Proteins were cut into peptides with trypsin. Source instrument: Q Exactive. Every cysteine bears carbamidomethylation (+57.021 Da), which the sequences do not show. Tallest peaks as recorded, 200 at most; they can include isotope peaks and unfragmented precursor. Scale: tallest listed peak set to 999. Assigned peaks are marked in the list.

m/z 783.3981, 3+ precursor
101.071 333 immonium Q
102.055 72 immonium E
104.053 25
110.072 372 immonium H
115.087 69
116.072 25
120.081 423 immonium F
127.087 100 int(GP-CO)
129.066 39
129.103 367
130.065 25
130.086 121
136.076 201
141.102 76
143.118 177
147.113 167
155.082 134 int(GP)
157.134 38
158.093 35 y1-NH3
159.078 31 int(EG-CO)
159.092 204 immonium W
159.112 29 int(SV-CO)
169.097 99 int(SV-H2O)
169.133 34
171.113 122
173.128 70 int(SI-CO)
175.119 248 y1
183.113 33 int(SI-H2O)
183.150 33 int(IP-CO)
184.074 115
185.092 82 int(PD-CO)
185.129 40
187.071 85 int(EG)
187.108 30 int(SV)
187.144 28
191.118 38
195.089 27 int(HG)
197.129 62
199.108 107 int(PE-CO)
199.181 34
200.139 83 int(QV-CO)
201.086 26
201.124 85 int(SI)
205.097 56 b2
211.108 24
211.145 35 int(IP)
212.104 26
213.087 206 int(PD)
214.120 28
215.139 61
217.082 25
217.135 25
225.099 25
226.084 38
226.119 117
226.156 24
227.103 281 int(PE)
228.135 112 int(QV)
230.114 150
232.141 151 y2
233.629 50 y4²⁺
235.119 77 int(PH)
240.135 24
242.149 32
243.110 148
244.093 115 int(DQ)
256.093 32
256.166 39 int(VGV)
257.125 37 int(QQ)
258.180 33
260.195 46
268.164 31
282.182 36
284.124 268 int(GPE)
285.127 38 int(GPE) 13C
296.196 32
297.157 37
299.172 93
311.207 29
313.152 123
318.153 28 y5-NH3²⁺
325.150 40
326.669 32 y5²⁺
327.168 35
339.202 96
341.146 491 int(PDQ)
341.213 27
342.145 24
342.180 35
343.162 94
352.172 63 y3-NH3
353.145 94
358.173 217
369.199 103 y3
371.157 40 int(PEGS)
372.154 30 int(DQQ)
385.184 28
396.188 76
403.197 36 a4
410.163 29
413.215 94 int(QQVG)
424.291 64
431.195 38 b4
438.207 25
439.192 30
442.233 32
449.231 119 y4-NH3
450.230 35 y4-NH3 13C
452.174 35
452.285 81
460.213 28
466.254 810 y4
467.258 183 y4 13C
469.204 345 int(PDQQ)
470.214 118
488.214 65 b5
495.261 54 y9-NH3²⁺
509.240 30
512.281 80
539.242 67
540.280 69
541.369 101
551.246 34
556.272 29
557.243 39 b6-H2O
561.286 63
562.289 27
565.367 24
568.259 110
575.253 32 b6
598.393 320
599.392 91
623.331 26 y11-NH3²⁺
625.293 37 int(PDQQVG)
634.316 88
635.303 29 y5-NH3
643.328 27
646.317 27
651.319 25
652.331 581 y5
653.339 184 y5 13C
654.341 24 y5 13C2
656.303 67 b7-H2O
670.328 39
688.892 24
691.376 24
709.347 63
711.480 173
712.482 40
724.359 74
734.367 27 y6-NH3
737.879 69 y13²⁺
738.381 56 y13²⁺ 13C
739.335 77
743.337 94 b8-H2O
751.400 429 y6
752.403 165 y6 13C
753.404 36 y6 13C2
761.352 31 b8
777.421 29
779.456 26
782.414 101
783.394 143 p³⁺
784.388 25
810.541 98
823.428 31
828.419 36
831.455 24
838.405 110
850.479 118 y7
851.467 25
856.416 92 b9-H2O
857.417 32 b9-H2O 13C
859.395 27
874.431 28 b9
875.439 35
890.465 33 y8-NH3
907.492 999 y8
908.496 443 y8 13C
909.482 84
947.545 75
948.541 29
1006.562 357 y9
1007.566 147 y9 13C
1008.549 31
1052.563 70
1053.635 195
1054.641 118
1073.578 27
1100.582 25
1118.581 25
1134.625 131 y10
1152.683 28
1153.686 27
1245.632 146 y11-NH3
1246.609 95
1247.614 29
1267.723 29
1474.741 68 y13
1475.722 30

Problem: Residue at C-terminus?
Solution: Arginine, R.

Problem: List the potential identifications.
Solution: FGPEGSVSIPDQQVGVVWPHGR
Confidence: 0.99

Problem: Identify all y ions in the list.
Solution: y1, y2, y3, y4, y5, y6, y7, y8, y9, y10 and y13.

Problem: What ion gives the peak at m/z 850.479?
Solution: The annotation at m/z 850.479 is y7, which stands for the last 7 residues (VVWPHGR), charge 1+.

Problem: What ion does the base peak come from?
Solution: Ion y8 is the peak at m/z 907.492: the last 8 residues (GVVWPHGR), charge 1+.

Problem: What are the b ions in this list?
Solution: b2, b4, b5, b6, b8 and b9.